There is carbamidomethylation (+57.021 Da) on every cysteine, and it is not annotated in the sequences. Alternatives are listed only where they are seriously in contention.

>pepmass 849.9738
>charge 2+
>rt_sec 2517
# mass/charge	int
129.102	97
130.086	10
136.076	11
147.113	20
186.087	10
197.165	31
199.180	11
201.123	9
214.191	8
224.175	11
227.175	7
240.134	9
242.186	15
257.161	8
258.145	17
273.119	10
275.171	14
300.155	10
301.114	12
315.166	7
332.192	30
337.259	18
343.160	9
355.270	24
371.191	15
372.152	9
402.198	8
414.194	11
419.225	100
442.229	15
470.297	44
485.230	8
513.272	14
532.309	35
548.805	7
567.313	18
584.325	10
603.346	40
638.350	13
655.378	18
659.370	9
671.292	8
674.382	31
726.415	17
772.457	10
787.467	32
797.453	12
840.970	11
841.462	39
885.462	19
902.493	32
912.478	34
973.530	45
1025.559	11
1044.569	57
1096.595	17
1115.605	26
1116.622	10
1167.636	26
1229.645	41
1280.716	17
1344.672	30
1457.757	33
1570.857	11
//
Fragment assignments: 147.113 -> y1 +K; 275.171 -> y2 +Q; 332.192 -> y3 +G; 419.225 -> y4 +S; 532.309 -> y5 +I; 603.346 -> y6 +A; 674.382 -> y7 +A; 787.467 -> y8 +L; 902.493 -> y9 +D; 973.530 -> y10 +A; 1044.569 -> y11 +A; 1115.605 -> y12 +A; 1229.645 -> y13 +N; 1344.672 -> y14 +D; 1457.757 -> y15 +L; 242.186 -> b2 +KL; 355.270 -> b3 +L; 470.297 -> b4 +D; 655.378 -> b6 +NA; 726.415 -> b7 +A; 797.453 -> b8 +A; 912.478 -> b9 +D; 1025.559 -> b10 +L; 1096.595 -> b11 +A; 548.805 -> b11++; 1167.636 -> b12 +A; 584.325 -> b12++; 1280.716 -> b13 +I; 129.102 -> y1-H2O; 130.086 -> y1-NH3; 257.161 -> y2-H2O; 258.145 -> y2-NH3; 315.166 -> y3-NH3; 402.198 -> y4-NH3; 885.462 -> y9-NH3; 224.175 -> b2-H2O; 337.259 -> b3-H2O; 567.313 -> b5-NH3; 638.350 -> b6-NH3; 214.191 -> a2; 840.970 -> precursor-H2O++; 841.462 -> precursor-NH3++; 186.087 -> internal NA; 199.180 -> internal LL-CO; 201.123 -> internal IS; 227.175 -> internal LL; 273.119 -> internal SGQ; 300.155 -> internal ADL; 301.114 -> internal DNA; 343.160 -> internal LDN; 371.191 -> internal AADL; 372.152 -> internal DNAA
Likeliest peptide: KLLDNAAADLAAISGQK
Probability correct: 99%
Molecular formula: C73H127N21O25 | Calculated monoisotopic mass: 1697.9312 Da | Mass error: +1.1 ppm | Measured neutral mass: 1697.933 Da | Residues the ladder does not order: K1-L2

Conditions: Sample details: method: data-dependent acquisition. Protein cleavage by trypsin. Fragmentation was done with HCD.